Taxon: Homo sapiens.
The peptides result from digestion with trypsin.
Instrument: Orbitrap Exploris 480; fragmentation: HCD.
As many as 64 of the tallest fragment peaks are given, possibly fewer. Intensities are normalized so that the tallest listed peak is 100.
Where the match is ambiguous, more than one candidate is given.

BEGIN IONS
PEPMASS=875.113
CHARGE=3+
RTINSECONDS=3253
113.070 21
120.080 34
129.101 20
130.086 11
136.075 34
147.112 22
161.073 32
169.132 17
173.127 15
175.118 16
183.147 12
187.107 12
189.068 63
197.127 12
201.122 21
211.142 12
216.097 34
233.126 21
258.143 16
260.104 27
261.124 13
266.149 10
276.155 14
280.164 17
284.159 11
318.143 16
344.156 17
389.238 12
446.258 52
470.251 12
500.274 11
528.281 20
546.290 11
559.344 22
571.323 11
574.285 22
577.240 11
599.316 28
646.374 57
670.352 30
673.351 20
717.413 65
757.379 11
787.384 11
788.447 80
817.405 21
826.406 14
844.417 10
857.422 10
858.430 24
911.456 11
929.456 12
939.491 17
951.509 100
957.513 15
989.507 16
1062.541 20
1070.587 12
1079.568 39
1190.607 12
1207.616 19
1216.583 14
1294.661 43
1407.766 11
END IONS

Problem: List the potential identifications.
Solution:
1) GMAPYGPLAASSLLSQQYAASLGLEK (prob. 0.99)

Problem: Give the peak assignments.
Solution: y1-H2O = 129.101, y1-NH3 = 130.086, imm Y = 136.075, y1 = 147.112, a2 = 161.073, internal-SL-CO = 173.127, internal-PL-CO = 183.147, b2 = 189.068, internal-SL = 201.122, internal-PL = 211.142, internal-SQ = 216.097, internal-PY-CO = 233.126, y2-H2O = 258.143, b3 = 260.104, internal-PY = 261.124, y2 = 276.155, internal-PYG = 318.143, internal-SQQ = 344.156, y3 = 389.238, y4 = 446.258, internal-PYGPL = 528.281, y5 = 559.344, b6 = 577.240, internal-PYGPLA = 599.316, y6 = 646.374, y7 = 717.413, b8 = 787.384, y8 = 788.447, b10 = 929.456, y9 = 951.509, y10-NH3 = 1062.541, y10 = 1079.568, y11-NH3 = 1190.607, y11 = 1207.616, b13 = 1216.583, y12 = 1294.661

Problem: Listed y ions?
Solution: y1, y2, y3, y4, y5, y6, y7, y8, y9, y10, y11 and y12.

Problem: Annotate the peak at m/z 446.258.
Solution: m/z 446.258 is labelled y4, which refers to the last 4 residues (GLEK), charge 1+.

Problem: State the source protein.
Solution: Isoform 2 of Protein LSM14 homolog B (LSM14B, Q9BX40-2), residues 119 to 144.